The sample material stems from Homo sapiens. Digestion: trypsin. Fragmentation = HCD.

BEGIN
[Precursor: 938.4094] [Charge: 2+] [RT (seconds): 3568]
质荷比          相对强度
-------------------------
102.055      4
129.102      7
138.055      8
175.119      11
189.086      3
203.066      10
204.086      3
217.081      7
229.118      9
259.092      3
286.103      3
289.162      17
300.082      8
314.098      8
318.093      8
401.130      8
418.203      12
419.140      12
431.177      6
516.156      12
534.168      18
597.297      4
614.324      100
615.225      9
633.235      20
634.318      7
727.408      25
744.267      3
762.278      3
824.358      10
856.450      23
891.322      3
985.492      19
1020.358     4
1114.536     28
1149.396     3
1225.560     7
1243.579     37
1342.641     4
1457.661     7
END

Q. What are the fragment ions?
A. 175.119 y1; 289.162 y2; 418.203 y3; 614.324 y5; 727.408 y6; 856.450 y7; 985.492 y8; 1114.536 y9; 1243.579 y10; 1342.641 y11; 1457.661 y12; 203.066 b2; 318.093 b3; 419.140 b4; 534.168 b5; 633.235 b6; 762.278 b7; 891.322 b8; 1020.358 b9; 1149.396 b10; 597.297 y5-NH3; 1225.560 y10-H2O; 300.082 b3-H2O; 401.130 b4-H2O; 516.156 b5-H2O; 615.225 b6-H2O; 744.267 b7-H2O; 189.086 DT-CO internal; 217.081 DT internal; 229.118 VE internal; 259.092 EE internal; 431.177 DTDV internal; 102.055 imm E

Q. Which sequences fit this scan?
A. DSDTDVEEEELPVENR (almost certain, 99%)